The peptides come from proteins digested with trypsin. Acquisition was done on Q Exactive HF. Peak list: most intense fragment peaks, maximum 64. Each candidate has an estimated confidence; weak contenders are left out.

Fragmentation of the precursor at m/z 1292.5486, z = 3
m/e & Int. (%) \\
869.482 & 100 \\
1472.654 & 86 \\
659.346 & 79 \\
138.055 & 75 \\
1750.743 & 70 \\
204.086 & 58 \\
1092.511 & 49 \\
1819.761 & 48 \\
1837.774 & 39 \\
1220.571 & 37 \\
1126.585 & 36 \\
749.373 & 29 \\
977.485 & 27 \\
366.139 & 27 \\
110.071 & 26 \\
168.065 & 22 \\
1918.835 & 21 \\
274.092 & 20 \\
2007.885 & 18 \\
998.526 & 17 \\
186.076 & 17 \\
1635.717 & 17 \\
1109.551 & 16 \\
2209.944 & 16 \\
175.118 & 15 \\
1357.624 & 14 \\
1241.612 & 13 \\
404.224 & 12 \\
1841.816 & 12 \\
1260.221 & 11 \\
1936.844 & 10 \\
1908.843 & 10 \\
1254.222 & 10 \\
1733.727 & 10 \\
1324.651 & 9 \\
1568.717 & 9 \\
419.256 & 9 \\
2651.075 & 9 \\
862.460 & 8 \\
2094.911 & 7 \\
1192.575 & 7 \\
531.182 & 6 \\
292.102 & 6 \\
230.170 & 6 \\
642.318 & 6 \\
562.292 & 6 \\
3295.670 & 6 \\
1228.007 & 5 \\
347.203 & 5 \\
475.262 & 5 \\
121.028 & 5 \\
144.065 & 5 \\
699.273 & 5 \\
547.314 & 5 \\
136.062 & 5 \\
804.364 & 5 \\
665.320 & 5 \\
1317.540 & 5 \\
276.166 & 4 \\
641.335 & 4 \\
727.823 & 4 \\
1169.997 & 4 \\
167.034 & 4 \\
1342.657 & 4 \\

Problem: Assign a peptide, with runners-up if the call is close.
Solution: (tmtpro)-NQSDLDDQHDYDSVASDEDT(ph)DQEPLPSAGATR
Reliability: 0.98

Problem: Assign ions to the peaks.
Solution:
* 110.071 = H immonium
* 175.118 = y1
* 276.166 = y2
* 347.203 = y3
* 404.224 = y4
* 419.256 = b1
* 475.262 = y5
* 531.182 = internal HDYD
* 547.314 = b2
* 562.292 = y6
* 641.335 = y7-18
* 642.318 = y7-17
* 659.346 = y7
* 727.823 = b10-18(2+)
* 749.373 = b4
* 862.460 = b5
* 869.482 = y9
* 977.485 = b6
* 998.526 = y10
* 1092.511 = b7
* 1109.551 = y11-17
* 1126.585 = y11
* 1169.997 = b18(2+)
* 1192.575 = a8
* 1220.571 = b8
* 1241.612 = y12
* 1324.651 = y13-98
* 1357.624 = b9
* 1472.654 = b10
* 1568.717 = y15-98
* 1635.717 = b11
* 1733.727 = b12-17
* 1750.743 = b12
* 1819.761 = b13-18
* 1837.774 = b13
* 1841.816 = y18-98
* 1908.843 = a14
* 1918.835 = b14-18
* 1936.844 = b14
* 2007.885 = b15
* 2094.911 = b16
* 2209.944 = b17